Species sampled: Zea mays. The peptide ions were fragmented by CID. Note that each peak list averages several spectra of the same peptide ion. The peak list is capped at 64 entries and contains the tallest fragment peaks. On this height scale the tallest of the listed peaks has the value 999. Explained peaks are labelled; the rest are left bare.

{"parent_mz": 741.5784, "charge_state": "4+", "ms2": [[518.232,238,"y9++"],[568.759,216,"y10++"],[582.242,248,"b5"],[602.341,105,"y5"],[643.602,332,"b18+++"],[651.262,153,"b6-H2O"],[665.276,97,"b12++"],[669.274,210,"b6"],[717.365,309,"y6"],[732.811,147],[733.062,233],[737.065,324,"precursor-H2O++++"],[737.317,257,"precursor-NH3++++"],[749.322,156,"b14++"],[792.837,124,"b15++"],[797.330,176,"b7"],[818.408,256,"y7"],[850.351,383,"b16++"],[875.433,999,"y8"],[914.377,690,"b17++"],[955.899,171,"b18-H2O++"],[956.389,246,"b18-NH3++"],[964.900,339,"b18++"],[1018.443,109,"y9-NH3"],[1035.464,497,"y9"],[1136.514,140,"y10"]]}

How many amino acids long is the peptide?
27 residues long.

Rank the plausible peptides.
HSVEESQSSSDRPASDQTC(cam)GTDENVLK (0.99)

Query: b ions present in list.
b5, b6, b7, b12, b14, b15, b16, b17 and b18.

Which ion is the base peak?
m/z 875.433 is y8: the last 8 residues (GTDENVLK), charge 1+.